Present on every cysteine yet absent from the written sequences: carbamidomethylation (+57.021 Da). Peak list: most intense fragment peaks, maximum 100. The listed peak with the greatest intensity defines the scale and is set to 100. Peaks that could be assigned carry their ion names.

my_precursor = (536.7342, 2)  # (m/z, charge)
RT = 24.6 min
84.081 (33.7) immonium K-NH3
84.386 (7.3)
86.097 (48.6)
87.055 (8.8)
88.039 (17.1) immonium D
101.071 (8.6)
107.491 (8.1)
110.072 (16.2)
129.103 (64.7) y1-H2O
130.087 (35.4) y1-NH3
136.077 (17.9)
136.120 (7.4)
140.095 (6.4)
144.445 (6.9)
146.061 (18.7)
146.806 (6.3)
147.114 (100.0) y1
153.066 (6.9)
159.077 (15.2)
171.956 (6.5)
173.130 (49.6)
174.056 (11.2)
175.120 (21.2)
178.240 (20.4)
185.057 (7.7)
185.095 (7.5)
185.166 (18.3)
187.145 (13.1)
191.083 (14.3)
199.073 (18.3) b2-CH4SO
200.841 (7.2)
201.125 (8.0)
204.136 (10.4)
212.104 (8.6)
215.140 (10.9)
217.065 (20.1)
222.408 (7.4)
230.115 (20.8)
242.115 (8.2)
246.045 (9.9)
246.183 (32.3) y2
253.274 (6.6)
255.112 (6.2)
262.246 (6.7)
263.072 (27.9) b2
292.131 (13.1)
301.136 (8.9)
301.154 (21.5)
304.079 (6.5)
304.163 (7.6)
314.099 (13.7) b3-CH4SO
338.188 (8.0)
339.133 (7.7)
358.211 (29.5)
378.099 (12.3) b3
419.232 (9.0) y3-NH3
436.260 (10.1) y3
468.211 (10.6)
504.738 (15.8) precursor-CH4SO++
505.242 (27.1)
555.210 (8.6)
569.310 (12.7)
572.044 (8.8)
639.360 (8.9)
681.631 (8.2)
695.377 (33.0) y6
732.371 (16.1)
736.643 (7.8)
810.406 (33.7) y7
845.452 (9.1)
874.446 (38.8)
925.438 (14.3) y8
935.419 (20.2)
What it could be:
1. M(ox)DDGTTW(kyn)VK | 90%
Formula: C44H69N11O18S | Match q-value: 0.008 | Neutral mass: 1071.454 Da | Order not shown by the fragments: G4-T6

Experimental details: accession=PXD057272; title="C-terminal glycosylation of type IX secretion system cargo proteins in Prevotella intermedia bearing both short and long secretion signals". The origin of the sample is Prevotella intermedia ATCC 25611 = DSM 20706. Sample details: strain: ATCC 25611; medium: brain-heart infusion and tryptic soy broth with hemin, vitamin K and cysteine; time: 24 h growth. Enzyme: trypsin. Spectra from Orbitrap Fusion Lumos.